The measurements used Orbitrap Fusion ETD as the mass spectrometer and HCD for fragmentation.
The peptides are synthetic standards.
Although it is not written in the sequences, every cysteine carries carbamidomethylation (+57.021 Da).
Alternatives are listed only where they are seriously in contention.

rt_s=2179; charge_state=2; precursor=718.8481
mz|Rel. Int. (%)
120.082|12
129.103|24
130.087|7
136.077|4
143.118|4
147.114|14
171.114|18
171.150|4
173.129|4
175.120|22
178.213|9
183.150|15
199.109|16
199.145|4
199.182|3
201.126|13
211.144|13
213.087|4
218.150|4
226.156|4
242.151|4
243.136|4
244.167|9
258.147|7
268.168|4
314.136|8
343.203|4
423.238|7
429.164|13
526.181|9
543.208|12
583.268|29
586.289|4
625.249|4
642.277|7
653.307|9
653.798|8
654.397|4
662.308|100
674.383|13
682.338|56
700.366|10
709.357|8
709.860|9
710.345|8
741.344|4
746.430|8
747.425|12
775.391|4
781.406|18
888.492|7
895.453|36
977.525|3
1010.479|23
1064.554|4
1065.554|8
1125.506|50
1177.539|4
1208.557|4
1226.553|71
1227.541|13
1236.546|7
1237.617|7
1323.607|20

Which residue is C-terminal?
R, arginine.

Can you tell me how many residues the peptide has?
It has 12 residues.

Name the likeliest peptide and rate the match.
- IPTDDNVVCFTR - 99%

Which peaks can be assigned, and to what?
  662.308 y11²⁺
  1226.553 y10
  682.338 y5
  1125.506 y9
  895.453 y7
  583.268 y4
  1010.479 y8
  175.120 y1
  1323.607 y11
  171.114 PT-CO internal
  781.406 y6
  199.109 PT internal
  183.150 a2
  211.144 b2
  429.164 PTDD internal
  1227.541 y10 iso1
  120.082 imm(F)
  543.208 PTDDN internal
  653.307 y11-H2O²⁺
  314.136 PTD internal
  653.798 y11-NH3²⁺
  423.238 y3
  642.277 PTDDNV internal
  171.150 VV-CO internal
  199.145 VV internal

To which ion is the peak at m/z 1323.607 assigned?
m/z: 1323.607 | Ion: y11 | Description: the last 11 residues (PTDDNVVCFTR), charge 1+

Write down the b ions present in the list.
b2.

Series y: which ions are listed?
y1, y3, y4, y5, y6, y7, y8, y9, y10 and y11.